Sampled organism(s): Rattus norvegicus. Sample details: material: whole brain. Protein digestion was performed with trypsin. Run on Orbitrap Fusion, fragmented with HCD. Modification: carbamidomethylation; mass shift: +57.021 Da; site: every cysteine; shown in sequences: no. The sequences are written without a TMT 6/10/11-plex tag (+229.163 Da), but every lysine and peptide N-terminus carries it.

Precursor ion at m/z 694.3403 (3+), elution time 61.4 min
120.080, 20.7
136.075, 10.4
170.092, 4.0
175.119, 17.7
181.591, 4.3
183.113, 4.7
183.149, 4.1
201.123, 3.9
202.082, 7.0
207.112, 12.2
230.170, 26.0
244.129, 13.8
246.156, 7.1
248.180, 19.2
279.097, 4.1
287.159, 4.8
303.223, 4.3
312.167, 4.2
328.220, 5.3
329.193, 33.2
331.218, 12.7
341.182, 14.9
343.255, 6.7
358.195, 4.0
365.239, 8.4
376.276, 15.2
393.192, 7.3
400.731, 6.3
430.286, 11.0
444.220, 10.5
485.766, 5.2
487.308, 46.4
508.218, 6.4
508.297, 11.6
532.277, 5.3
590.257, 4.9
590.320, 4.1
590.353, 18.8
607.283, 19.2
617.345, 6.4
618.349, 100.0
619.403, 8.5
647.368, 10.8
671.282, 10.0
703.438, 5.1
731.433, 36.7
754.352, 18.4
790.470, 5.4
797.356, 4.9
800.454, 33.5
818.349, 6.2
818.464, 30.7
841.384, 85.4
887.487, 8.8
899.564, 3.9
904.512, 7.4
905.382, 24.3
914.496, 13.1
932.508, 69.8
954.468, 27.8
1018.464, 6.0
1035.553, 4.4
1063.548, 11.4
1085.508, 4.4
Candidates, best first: {"TVGMLSNMISFYDM[+15.9949]AR": 0.99}
Mods: oxidation on M14
Chemical formula: C87[13C]4H146N21[15N]O27S3
Theoretical neutral mass: 2079.9994 Da
Error: -0.2 ppm
Share of listed intensity explained: 79%
Backbone bonds with an ion: 15 of 15
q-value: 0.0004
Observed mass: 2079.999 Da
Order not shown by the fragments: none
Fragment matches:
120.080, 20.7 <imm(F)>
136.075, 10.4 <imm(Y)>
170.092, 4.0 <none>
175.119, 17.7 <y1>
181.591, 4.3 <none>
183.113, 4.7 <internal LS-18>
183.149, 4.1 <none>
201.123, 3.9 <internal LS>
202.082, 7.0 <internal SN>
207.112, 12.2 <none>
230.170, 26.0 <tag ion>
244.129, 13.8 <none>
246.156, 7.1 <y2>
248.180, 19.2 <none>
279.097, 4.1 <internal YD>
287.159, 4.8 <none>
303.223, 4.3 <a1>
312.167, 4.2 <none>
328.220, 5.3 <none>
329.193, 33.2 <y3-64>
331.218, 12.7 <b1>
341.182, 14.9 <none>
343.255, 6.7 <none>
358.195, 4.0 <none>
365.239, 8.4 <none>
376.276, 15.2 <none>
393.192, 7.3 <y3>
400.731, 6.3 <none>
430.286, 11.0 <b2>
444.220, 10.5 <y4-64>
485.766, 5.2 <none>
487.308, 46.4 <b3>
508.218, 6.4 <y4>
508.297, 11.6 <none>
532.277, 5.3 <none>
590.257, 4.9 <none>
590.320, 4.1 <none>
590.353, 18.8 <a4>
607.283, 19.2 <y5-64>
617.345, 6.4 <none>
618.349, 100.0 <b4>
619.403, 8.5 <none>
647.368, 10.8 <none>
671.282, 10.0 <y5>
703.438, 5.1 <a5>
731.433, 36.7 <b5>
754.352, 18.4 <y6-64>
790.470, 5.4 <a6>
797.356, 4.9 <none>
800.454, 33.5 <b6-18>
818.349, 6.2 <y6>
818.464, 30.7 <b6>
841.384, 85.4 <y7-64>
887.487, 8.8 <none>
899.564, 3.9 <none>
904.512, 7.4 <a7>
905.382, 24.3 <y7>
914.496, 13.1 <b7-18>
932.508, 69.8 <b7>
954.468, 27.8 <y8-64>
1018.464, 6.0 <y8>
1035.553, 4.4 <a8>
1063.548, 11.4 <b8>
1085.508, 4.4 <y9-64>